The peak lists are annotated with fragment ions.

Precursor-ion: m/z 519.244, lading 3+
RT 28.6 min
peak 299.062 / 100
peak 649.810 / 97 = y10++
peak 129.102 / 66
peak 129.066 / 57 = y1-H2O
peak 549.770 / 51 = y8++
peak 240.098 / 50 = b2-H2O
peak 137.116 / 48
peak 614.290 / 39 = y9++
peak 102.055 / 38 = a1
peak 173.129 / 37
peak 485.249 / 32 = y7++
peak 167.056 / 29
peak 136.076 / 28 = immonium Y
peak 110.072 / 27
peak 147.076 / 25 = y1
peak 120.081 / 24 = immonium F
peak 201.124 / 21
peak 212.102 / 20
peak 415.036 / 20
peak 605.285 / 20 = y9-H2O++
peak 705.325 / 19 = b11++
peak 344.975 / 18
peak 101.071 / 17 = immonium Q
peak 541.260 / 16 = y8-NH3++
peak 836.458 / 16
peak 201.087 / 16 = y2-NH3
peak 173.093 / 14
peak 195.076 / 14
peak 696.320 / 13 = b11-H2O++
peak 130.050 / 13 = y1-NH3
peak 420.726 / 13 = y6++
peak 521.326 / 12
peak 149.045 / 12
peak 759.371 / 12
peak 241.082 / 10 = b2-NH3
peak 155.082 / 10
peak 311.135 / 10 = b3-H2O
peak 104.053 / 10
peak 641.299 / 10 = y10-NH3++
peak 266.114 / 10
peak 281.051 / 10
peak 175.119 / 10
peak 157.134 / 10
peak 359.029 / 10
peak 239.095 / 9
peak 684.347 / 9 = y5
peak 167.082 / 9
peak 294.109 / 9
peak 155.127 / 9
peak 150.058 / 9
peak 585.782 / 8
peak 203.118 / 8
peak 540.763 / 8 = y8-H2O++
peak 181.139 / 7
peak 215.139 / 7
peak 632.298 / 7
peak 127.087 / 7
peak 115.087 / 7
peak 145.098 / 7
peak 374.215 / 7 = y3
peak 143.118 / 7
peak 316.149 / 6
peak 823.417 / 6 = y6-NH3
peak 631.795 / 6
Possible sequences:
- EQAEEERYFRAQ | 99%
Modifications: none; Share of listed intensity explained: 49%; Bonds covered: 8 of 11; Protein match: ATPase inhibitor, mitochondrial (ATP5IF1, Q9UII2); Position in protein: 51-62; Organism: Homo sapiens

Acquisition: The sample was prepared from Homo sapiens. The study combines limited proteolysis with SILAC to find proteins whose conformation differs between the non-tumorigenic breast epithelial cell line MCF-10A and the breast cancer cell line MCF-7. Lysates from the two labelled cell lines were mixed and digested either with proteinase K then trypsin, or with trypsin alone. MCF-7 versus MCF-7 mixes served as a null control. Sample details: strain: MCF-7; material: cell lysate; method: SILAC, Q Exactive; silac pair: MCF-7 vs MCF-7 control. Fragmented using HCD.